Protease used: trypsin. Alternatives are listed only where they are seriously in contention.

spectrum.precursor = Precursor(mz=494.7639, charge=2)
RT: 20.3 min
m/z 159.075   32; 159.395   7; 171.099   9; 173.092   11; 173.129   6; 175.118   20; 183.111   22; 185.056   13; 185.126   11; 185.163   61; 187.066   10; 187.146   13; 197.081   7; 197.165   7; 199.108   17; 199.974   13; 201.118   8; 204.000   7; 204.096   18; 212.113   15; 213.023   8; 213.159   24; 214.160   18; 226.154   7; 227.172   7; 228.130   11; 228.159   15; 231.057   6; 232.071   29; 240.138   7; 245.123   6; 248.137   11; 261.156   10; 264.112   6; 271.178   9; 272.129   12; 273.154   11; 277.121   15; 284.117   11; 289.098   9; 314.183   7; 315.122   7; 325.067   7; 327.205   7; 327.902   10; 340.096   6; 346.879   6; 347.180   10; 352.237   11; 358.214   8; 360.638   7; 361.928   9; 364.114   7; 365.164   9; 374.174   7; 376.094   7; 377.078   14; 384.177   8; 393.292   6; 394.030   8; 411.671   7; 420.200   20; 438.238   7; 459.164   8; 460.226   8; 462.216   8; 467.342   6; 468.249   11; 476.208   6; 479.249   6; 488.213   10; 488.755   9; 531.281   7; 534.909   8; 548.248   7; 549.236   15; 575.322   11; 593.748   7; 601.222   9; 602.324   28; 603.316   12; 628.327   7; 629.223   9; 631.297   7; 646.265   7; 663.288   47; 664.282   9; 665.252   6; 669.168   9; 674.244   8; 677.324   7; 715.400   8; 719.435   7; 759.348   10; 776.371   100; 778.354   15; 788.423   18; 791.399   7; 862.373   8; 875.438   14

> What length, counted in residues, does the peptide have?
8 amino acid residues.

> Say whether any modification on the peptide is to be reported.
None.

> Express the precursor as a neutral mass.
Applying (m/z − 1.00728) × 2 yields 987.513 Da.

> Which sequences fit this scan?
LVLNEMNR
How sure: almost certain, 99%

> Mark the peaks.
- y1, 175.118
- y3, 420.200
- y4, 549.236
- y5, 663.288
- y6, 776.371
- y7, 875.438
- b2, 213.159
- y5-NH3, 646.265
- y6-NH3, 759.348
- a2, 185.163
- internal-LNEM, 488.213

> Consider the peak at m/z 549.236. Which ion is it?
m/z 549.236 is due to y4, that is, the last 4 residues (EMNR), charge 1+.